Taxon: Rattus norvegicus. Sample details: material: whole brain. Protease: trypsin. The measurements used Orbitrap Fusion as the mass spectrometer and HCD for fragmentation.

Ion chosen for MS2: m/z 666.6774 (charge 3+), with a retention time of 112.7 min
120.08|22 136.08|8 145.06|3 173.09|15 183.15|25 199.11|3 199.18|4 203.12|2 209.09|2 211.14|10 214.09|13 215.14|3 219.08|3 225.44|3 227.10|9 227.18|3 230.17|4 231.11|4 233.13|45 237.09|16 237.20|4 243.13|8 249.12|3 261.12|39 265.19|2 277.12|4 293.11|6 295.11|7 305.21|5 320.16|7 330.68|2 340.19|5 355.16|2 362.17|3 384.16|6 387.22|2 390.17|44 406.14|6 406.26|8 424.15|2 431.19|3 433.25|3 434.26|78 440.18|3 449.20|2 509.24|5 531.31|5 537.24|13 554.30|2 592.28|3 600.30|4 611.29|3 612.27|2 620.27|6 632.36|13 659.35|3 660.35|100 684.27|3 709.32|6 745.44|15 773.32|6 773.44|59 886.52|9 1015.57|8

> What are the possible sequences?
[+304.2071]-EPELLEPIPYEFM[+15.9949]A
Match confidence: 99%
Other possibilities: n/a

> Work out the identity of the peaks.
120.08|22 [immonium F] 136.08|8 [immonium Y] 145.06|3 [?] 173.09|15 [y_2-CH4SO] 183.15|25 [PI-CO internal] 199.11|3 [PE-CO internal] 199.18|4 [LL-CO internal] 203.12|2 [?] 209.09|2 [PE-H2O internal] 211.14|10 [PI internal] 214.09|13 [?] 215.14|3 [EL-CO internal] 219.08|3 [y_2-H2O] 225.44|3 [?] 227.10|9 [PE internal] 227.18|3 [LL internal] 230.17|4 [?] 231.11|4 [?] 233.13|45 [PY-CO internal] 237.09|16 [y_2] 237.20|4 [?] 243.13|8 [EL internal] 249.12|3 [EF-CO internal] 261.12|39 [PY internal] 265.19|2 [?] 277.12|4 [EF internal] 293.11|6 [YE internal] 295.11|7 [FM[+15.9949] internal] 305.21|5 [whole tag] 320.16|7 [y_3-CH4SO] 330.68|2 [?] 340.19|5 [PEL internal] 355.16|2 [?] 362.17|3 [?] 384.16|6 [y_3] 387.22|2 [?] 390.17|44 [PYE internal] 406.14|6 [EFM[+15.9949]-H2O internal] 406.26|8 [a_1] 424.15|2 [EFM[+15.9949] internal] 431.19|3 [?] 433.25|3 [?] 434.26|78 [b_1] 440.18|3 [YEF internal] 449.20|2 [y_4-CH4SO] 509.24|5 [?] 531.31|5 [b_2] 537.24|13 [PYEF internal] 554.30|2 [?] 592.28|3 [?] 600.30|4 [PIPYE internal] 611.29|3 [?] 612.27|2 [y_5-CH4SO] 620.27|6 [?] 632.36|13 [a_3] 659.35|3 [?] 660.35|100 [b_3] 684.27|3 [PYEFM[+15.9949] internal] 709.32|6 [y_6-CH4SO] 745.44|15 [a_4] 773.32|6 [y_6] 773.44|59 [b_4] 886.52|9 [b_5] 1015.57|8 [b_6]